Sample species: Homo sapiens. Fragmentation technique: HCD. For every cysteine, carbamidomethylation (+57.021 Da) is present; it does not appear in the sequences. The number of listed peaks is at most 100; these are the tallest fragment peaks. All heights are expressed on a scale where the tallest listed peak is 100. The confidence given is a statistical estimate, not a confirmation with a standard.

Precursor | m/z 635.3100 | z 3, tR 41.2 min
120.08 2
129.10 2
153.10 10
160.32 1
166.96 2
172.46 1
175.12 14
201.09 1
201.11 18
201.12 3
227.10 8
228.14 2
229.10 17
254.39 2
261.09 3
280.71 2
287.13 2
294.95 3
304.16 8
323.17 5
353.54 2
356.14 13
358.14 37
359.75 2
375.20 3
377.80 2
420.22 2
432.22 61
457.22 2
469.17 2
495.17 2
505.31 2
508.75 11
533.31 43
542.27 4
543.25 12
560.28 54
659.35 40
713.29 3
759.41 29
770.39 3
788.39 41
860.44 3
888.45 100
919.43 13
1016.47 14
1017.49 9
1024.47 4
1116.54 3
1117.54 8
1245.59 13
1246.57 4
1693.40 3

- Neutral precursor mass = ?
  1902.908 Da; that is (m/z − 1.00728) times 3.

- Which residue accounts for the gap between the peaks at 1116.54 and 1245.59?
  A residue mass of 129.04, that of glutamate (E), matches the observed gap of 129.05.

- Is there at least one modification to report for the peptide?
  The answer is no.

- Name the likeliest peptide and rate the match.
  PPQPLPEEPMEVQGAER
Est. probability: 99%

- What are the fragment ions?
  175.12 = y1, 201.11 = int PM-CO, 227.10 = int PE, 228.14 = int VQ, 229.10 = int PM, 261.09 = int ME, 287.13 = y2-NH3, 304.16 = y2, 323.17 = b3, 356.14 = int PEE, 358.14 = int EPM, 375.20 = y3, 420.22 = b4, 432.22 = y4, 505.31 = a5, 508.75 = y9++, 533.31 = b5, 542.27 = y5-H2O, 543.25 = y5-NH3, 560.28 = y5, 659.35 = y6, 713.29 = int PEEPME, 759.41 = b7, 770.39 = y7-H2O, 788.39 = y7, 888.45 = b8, 919.43 = y8, 1116.54 = b10, 1245.59 = b11

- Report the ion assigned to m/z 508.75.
  m/z: 508.75 | Ion: y9++ | Description: the last 9 residues (PMEVQGAER), charge 2+

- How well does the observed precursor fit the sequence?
  The mass error is -3.4 ppm, as the calculated m/z is 635.3121.

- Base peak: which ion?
  Ion: b8. m/z: 888.45. Corresponds to the first 8 residues (PPQPLPEE), charge 1+.